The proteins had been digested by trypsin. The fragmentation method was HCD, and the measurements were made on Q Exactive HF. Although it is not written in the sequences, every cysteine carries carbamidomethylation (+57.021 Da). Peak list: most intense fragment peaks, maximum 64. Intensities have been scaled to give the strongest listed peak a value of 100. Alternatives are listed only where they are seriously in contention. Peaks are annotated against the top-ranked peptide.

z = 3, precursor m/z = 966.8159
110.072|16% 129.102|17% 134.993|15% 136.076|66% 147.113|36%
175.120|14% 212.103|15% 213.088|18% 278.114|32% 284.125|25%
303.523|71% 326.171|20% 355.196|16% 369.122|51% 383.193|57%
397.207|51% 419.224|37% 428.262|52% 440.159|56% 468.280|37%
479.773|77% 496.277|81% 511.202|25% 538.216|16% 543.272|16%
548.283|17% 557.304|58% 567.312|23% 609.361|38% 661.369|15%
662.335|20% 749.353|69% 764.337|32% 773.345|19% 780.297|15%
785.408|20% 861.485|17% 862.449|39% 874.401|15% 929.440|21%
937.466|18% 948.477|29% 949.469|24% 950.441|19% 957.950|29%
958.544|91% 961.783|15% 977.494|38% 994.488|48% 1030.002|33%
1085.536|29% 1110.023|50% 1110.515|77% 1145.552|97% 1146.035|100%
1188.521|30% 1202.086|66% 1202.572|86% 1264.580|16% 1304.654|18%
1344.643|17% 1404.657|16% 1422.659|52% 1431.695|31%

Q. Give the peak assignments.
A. y1 = 175.120; y4 = 428.262; y5 = 557.304; y7 = 785.408; y8 = 948.477; y9 = 1085.536; y9²⁺ = 543.272; y13 = 1431.695; y18²⁺ = 937.466; y20²⁺ = 994.488; y21²⁺ = 1030.002; y22²⁺ = 1110.023; y24²⁺ = 1202.086; y27²⁺ = 1344.643; b3 = 326.171; b4 = 397.207; b5 = 496.277; b6 = 609.361; a5 = 468.280; internal-PDA = 284.125; internal-PDAV = 383.193; internal-PDAVIA = 567.312; imm. H = 110.072; imm. Y = 136.076; y22²⁺ 13C = 1110.515

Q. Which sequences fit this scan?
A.
- LPDAVIACAGGGSNAIGAFAHYIDEPGVR - confident

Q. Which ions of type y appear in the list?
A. y1, y4, y5, y7, y8, y9, y13, y18, y20, y21, y22, y24 and y27.

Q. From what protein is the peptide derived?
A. Tryptophan synthase beta chain (trpB, A0ABT6TQ94, Cohnella hashimotonis), residues 226 to 254.

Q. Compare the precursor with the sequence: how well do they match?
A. Since the calculated m/z is 966.8116, the error works out to +4.4 ppm.